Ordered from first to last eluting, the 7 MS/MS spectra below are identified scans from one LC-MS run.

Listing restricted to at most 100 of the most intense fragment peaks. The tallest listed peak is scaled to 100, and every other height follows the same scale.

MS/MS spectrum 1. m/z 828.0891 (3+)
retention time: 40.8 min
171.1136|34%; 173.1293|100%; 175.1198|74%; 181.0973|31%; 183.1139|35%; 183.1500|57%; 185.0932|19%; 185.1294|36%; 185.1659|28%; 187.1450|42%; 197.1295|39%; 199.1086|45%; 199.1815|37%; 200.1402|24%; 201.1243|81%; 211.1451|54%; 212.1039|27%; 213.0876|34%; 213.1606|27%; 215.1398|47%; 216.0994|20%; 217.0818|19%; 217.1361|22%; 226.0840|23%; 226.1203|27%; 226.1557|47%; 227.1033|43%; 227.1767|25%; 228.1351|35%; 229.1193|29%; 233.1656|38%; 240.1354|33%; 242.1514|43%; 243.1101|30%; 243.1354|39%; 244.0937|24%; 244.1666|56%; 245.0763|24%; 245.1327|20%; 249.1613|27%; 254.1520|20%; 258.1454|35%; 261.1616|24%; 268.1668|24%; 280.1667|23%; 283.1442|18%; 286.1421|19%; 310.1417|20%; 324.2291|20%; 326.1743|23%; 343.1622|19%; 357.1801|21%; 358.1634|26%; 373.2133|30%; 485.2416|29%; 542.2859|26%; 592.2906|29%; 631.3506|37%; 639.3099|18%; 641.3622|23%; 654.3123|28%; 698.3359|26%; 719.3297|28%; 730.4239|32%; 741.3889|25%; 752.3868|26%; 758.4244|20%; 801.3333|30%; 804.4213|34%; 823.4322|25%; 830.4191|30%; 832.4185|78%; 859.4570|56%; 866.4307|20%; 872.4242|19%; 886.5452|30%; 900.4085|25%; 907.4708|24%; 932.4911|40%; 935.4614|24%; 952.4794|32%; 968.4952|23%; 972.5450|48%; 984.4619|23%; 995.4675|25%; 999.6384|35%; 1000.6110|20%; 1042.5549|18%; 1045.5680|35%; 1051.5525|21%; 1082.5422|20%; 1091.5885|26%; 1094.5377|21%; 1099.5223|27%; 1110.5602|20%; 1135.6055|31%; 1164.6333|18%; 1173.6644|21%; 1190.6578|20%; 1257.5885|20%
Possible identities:
1) SIPTVSENLENYYLEVNQLEK (prob. 90%)
PTMs: none | Mass error: +7.2 ppm | Matched intensity: 16% | Bond coverage: 6 of 20
Peak labels:
173.1293  a2
183.1139  b2-H2O
201.1243  b2
258.1454  y2-H2O
280.1667  b3-H2O
631.3506  y5
730.4239  y6
859.4570  y7
972.5450  y8
984.4619  y16-NH3²⁺
1135.6055  y9

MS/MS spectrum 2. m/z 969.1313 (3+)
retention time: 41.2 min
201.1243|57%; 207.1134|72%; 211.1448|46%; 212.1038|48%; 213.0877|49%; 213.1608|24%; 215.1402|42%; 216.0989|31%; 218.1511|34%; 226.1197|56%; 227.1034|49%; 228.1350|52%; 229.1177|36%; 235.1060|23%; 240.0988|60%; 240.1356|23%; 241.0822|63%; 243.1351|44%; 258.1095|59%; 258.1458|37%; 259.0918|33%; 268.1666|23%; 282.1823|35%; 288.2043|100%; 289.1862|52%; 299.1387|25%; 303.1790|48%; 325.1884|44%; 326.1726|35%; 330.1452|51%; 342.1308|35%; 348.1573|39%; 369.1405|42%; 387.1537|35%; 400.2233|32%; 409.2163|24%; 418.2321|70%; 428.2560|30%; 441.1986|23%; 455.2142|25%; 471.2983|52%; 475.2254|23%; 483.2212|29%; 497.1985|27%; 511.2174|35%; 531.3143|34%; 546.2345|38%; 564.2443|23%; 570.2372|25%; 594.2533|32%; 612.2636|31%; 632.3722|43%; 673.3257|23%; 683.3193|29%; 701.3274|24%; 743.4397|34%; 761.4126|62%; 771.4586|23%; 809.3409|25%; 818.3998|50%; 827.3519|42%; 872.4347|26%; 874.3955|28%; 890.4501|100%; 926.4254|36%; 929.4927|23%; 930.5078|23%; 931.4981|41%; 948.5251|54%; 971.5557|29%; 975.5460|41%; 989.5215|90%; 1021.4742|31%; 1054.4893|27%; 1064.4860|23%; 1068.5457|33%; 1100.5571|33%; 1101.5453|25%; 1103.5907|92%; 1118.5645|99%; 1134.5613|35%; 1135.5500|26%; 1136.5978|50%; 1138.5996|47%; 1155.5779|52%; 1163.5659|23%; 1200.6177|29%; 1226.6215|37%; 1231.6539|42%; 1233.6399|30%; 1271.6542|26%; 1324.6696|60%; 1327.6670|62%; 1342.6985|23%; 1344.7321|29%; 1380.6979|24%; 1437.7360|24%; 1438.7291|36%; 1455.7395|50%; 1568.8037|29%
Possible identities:
1) SFPSYYTSQVQEEQIEVEETIEAAK (prob. 90%)
PTMs: none | Mass error: +5.8 ppm | Matched intensity: 28% | Bond coverage: 11 of 24
Peak labels:
201.1243  y2-NH3
207.1134  a2
218.1511  y2
235.1060  b2
289.1862  y3
330.1452  internal-PSY-H2O
348.1573  internal-PSY
369.1405  internal-QEE-H2O
387.1537  internal-QEE
400.2233  y4-H2O
418.2321  y4
531.3143  y5
564.2443  b5-H2O
632.3722  y6
761.4126  y7
872.4347  y8-H2O
890.4501  y8
989.5215  y9
1100.5571  y10-H2O
1101.5453  y10-NH3
1118.5645  y10
1231.6539  y11
1342.6985  y12-NH3

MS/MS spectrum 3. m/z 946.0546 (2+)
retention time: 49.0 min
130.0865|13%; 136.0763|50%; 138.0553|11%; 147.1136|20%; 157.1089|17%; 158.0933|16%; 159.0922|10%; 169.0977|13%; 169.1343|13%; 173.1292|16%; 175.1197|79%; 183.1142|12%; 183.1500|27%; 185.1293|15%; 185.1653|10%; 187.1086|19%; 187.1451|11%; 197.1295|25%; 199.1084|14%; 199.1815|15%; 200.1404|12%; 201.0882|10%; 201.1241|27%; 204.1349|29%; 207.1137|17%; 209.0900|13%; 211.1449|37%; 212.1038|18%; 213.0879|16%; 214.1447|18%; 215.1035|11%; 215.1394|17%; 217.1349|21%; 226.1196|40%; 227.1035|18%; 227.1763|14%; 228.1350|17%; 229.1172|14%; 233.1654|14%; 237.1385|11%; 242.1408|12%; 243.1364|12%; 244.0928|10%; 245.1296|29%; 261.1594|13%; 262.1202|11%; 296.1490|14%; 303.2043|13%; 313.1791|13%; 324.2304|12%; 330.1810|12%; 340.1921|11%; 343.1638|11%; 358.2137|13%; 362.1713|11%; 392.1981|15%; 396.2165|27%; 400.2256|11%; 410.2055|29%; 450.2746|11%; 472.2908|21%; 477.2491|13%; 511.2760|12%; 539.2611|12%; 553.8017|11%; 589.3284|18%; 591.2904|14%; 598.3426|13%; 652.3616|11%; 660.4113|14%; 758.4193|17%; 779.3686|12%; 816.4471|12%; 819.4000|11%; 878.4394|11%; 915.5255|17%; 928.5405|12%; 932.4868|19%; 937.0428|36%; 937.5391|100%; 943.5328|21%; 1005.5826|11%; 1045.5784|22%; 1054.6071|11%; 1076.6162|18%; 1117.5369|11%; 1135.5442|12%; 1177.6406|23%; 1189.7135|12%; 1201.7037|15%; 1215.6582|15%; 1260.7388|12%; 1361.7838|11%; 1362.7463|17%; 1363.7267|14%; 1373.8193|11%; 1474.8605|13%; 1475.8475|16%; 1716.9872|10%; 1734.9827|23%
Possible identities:
1) RPYTLAIAGYALALLER (prob. 99%)
PTMs: none | Mass error: +11.6 ppm | Matched intensity: 30% | Bond coverage: 12 of 16
Peak labels:
136.0763  immonium Y
157.1089  y1-H2O
158.0933  y1-NH3
175.1197  y1
237.1385  b2-NH3
362.1713  internal-PYT
400.2256  y3-NH3
553.8017  b10²⁺
589.3284  b11²⁺
937.0428  parent-H2O²⁺
937.5391  parent-NH3²⁺
943.5328  b9
1005.5826  y9
1076.6162  y10
1177.6406  b11
1189.7135  y11
1260.7388  y12
1361.7838  b13
1373.8193  y13
1474.8605  b14
1716.9872  b16
1734.9827  y16

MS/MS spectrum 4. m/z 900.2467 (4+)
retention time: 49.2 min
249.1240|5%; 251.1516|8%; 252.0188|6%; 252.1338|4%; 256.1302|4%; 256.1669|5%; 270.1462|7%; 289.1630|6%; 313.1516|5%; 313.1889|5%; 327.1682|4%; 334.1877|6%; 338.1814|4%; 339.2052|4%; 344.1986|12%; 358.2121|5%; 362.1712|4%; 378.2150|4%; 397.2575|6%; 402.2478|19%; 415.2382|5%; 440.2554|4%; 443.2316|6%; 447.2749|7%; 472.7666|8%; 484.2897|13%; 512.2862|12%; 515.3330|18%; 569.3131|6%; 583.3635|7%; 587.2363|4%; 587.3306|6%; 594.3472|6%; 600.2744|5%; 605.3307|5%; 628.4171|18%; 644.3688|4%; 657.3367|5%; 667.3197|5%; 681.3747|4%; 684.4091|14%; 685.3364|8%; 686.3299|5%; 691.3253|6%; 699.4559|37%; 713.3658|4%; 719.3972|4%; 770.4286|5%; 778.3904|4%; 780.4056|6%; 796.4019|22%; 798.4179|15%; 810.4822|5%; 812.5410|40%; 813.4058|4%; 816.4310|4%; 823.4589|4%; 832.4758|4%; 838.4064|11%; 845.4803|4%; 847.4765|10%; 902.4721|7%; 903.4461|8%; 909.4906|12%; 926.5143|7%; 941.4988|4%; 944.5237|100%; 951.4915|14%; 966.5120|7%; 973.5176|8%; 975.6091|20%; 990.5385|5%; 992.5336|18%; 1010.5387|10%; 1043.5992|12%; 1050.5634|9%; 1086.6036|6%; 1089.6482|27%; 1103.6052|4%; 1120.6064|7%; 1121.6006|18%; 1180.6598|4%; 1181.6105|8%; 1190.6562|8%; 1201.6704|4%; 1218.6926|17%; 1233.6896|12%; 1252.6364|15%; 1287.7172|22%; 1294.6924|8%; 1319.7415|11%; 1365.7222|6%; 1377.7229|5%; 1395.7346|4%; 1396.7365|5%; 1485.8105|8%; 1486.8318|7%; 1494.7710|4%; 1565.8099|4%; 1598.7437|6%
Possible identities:
1) LAATTFISQGIPVHLFSDITPTPFVPYTVSHLK (prob. 90%)
PTMs: none | Mass error: +8.2 ppm | Matched intensity: 37% | Bond coverage: 15 of 32
Peak labels:
256.1669  b3
334.1877  y6-NH3²⁺
338.1814  internal-SHL
339.2052  b4-H2O
344.1986  internal-PFV
362.1712  internal-PYT
397.2575  y3
415.2382  y7-H2O²⁺
440.2554  b5-H2O
443.2316  internal-PTPF
447.2749  internal-IPVH
472.7666  y8²⁺
484.2897  y4
583.3635  y5
587.3306  b6-H2O
594.3472  internal-PVHLF
605.3307  b6
644.3688  y11²⁺
681.3747  internal-PVHLFS
684.4091  y6
685.3364  internal-PYTVSH
847.4765  y7
926.5143  y8-H2O
941.4988  b18-NH3²⁺
944.5237  y8
951.4915  y17²⁺
973.5176  b10-NH3
990.5385  b10
1043.5992  y9
1086.6036  b11-NH3
1103.6052  b11
1190.6562  y10
1287.7172  y11
1485.8105  y13

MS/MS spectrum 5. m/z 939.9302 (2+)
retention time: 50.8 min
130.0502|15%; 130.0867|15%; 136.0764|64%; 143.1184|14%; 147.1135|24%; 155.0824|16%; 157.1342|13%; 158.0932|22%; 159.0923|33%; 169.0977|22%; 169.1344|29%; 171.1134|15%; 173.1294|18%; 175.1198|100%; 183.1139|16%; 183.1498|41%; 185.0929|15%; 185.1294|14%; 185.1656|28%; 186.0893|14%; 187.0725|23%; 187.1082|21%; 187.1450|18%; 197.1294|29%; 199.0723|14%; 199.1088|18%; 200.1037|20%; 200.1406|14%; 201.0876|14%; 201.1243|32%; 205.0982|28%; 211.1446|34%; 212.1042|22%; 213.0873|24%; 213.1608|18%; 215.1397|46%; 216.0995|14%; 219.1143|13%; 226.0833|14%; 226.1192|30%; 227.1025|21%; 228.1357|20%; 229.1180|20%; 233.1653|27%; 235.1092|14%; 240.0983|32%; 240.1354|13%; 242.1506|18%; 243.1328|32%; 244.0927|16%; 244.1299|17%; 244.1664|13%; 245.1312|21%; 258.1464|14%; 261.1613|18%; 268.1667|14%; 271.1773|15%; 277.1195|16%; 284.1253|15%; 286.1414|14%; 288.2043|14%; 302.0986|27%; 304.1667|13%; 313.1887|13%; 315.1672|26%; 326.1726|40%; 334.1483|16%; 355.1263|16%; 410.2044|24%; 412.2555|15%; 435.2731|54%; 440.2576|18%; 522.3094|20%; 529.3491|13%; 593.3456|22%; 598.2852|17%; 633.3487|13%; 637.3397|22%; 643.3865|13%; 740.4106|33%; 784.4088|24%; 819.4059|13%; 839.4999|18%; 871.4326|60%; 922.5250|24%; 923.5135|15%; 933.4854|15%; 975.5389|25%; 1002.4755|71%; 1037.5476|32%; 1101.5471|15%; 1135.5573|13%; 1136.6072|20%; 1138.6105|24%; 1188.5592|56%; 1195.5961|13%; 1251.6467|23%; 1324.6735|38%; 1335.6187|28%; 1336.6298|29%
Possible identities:
1) LEDGEFWMSFSDFLR (prob. 99%)
PTMs: none | Mass error: +8.7 ppm | Matched intensity: 27% | Bond coverage: 10 of 14
Peak labels:
158.0932  y1-NH3
159.0923  immonium W
175.1198  y1
215.1397  a2
243.1328  b2
271.1773  y2-NH3
288.2043  y2
302.0986  internal-EDG
435.2731  y3
637.3397  y5
784.4088  y6
871.4326  y7
1002.4755  y8
1188.5592  y9
1335.6187  y10
1336.6298  y10 iso1
Looks chimeric with: FGVEQDVDM[Oxidation]VFASFIR, 2+, precursor 938.46. Ions: b2 205.0982, b3 304.1667, y4 522.3094, y5 593.3456, y6 740.4106, y9 1101.5471

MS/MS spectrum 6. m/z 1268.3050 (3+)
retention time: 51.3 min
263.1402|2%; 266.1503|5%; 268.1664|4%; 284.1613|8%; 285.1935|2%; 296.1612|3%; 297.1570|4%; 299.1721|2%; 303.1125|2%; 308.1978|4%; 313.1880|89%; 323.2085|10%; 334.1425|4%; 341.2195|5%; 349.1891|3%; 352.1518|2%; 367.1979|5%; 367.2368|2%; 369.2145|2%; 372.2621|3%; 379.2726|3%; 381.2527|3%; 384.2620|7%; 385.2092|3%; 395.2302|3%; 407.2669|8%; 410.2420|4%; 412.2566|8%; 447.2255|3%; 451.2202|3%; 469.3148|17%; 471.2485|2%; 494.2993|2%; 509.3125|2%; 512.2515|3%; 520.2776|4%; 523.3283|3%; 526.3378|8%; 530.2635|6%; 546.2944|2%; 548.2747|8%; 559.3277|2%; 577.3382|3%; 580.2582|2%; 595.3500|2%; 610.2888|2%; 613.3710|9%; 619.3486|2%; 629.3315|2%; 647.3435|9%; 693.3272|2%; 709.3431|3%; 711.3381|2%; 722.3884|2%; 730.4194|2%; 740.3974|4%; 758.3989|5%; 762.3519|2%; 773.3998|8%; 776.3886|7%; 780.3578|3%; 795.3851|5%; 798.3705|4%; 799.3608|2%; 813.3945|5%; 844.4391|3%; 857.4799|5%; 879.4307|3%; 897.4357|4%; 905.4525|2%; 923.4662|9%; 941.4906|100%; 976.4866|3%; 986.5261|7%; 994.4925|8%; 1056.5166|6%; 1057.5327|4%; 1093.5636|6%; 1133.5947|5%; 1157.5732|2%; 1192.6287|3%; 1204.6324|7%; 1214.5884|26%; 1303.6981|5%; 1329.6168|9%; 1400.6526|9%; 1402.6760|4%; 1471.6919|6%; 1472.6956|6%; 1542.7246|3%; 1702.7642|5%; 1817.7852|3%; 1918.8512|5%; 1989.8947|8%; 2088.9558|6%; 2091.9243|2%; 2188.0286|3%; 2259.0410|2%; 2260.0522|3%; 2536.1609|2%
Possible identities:
1) AQLVPLPVSTYVEFAVVATDC[Carbamidomethyl]AAADGTDPAC[Carbamidomethyl]SGPPKK (prob. 99%)
PTMs: carbamidomethylation on C21 and carbamidomethylation on C31 | Mass error: +8.9 ppm | Matched intensity: 69% | Bond coverage: 23 of 36
Peak labels:
263.1402  internal-YV
266.1503  internal-PVS-H2O
284.1613  internal-PVS
285.1935  a3
296.1612  b3-NH3
303.1125  internal-C[Carbamidomethyl]AA
308.1978  internal-PLP
313.1880  b3
323.2085  internal-PPK
334.1425  internal-STY-H2O
341.2195  internal-QLV
352.1518  internal-STY
372.2621  y3
384.2620  a4
385.2092  internal-PVST
395.2302  b4-NH3
407.2669  internal-VPLP
412.2566  b4
447.2255  internal-VEFA
451.2202  internal-VSTY
469.3148  y4
471.2485  y9²⁺
494.2993  internal-PLPVS
509.3125  b5
526.3378  y5
548.2747  internal-PVSTY
595.3500  internal-PLPVST
613.3710  y6
647.3435  internal-PVSTYV
773.3998  y7
844.4391  y8
941.4906  y9
1056.5166  y10
1157.5732  y11
1214.5884  y12
1329.6168  y13
1400.6526  y14
1471.6919  y15
1472.6956  y15 iso1
1542.7246  y16
1702.7642  y17
1817.7852  y18
1918.8512  y19
2088.9558  y21
2188.0286  y22
2259.0410  y23
2260.0522  y23 iso1

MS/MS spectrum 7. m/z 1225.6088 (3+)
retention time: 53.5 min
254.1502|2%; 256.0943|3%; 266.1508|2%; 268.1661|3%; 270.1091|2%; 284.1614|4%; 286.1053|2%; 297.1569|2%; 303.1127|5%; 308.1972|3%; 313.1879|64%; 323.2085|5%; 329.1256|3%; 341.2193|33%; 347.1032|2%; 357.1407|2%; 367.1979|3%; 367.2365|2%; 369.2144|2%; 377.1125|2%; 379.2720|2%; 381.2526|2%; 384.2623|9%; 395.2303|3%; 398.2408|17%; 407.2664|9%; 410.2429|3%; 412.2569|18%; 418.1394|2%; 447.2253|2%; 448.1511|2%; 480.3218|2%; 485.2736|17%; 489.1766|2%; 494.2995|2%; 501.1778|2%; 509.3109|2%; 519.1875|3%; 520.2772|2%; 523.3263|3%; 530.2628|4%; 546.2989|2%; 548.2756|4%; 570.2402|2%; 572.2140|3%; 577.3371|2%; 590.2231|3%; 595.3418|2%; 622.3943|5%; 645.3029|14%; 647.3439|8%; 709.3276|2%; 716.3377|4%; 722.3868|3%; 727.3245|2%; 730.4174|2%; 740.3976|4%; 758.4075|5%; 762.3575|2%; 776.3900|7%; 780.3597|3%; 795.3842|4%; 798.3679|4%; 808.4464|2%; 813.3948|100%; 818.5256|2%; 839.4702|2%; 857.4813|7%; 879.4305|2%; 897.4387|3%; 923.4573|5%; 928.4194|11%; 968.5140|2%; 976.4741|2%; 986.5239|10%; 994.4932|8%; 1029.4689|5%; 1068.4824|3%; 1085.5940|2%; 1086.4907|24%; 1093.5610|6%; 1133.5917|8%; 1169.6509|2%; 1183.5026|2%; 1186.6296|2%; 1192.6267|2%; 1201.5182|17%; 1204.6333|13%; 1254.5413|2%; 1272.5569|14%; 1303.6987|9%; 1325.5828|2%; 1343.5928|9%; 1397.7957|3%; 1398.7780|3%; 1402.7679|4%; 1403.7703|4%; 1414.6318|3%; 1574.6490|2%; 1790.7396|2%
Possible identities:
1) AQLVPLPVSTYVEFAVVATDC[Carbamidomethyl]AAADGTDPAC[Carbamidomethyl]SGPPK (prob. 99%)
PTMs: carbamidomethylation on C21 and carbamidomethylation on C31 | Mass error: +10.9 ppm | Matched intensity: 69% | Bond coverage: 20 of 35
Peak labels:
266.1508  internal-PVS-H2O
284.1614  internal-PVS
303.1127  internal-C[Carbamidomethyl]AA
308.1972  internal-PLP
313.1879  b3
323.2085  y3-H2O
341.2193  y3
347.1032  internal-DC[Carbamidomethyl]A
377.1125  internal-TDC[Carbamidomethyl]
384.2623  a4
395.2303  b4-NH3
398.2408  y4
407.2664  internal-VPLP
412.2569  b4
418.1394  internal-DC[Carbamidomethyl]AA
447.2253  internal-VEFA
448.1511  internal-ATDC[Carbamidomethyl]
485.2736  y5
494.2995  internal-PLPVS
509.3109  b5
548.2756  internal-PVSTY
622.3943  b6
645.3029  y6
647.3439  internal-PVSTYV
716.3377  y7
795.3842  y8-H2O
813.3948  y8
928.4194  y9
1029.4689  y10
1068.4824  y11-H2O
1086.4907  y11
1169.6509  b11
1183.5026  y12-H2O
1201.5182  y12
1254.5413  y13-H2O
1272.5569  y13
1325.5828  y14-H2O
1343.5928  y14
1414.6318  y15
1574.6490  y16
1790.7396  y18

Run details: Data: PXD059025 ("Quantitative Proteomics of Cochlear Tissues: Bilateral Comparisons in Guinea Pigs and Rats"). The study's record names Rattus norvegicus and Cavia porcellus. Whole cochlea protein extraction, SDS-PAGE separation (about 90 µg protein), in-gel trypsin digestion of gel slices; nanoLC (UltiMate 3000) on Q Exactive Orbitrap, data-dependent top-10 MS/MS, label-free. Sample conditions: run type: fraction series; material: cochlea (whole tissue); health: healthy; extract: SDS-PAGE in-gel trypsin digest; fraction: gel slice 4. The peptides result from digestion with trypsin. Acquisition details: instrument Q Exactive, fragmentation HCD.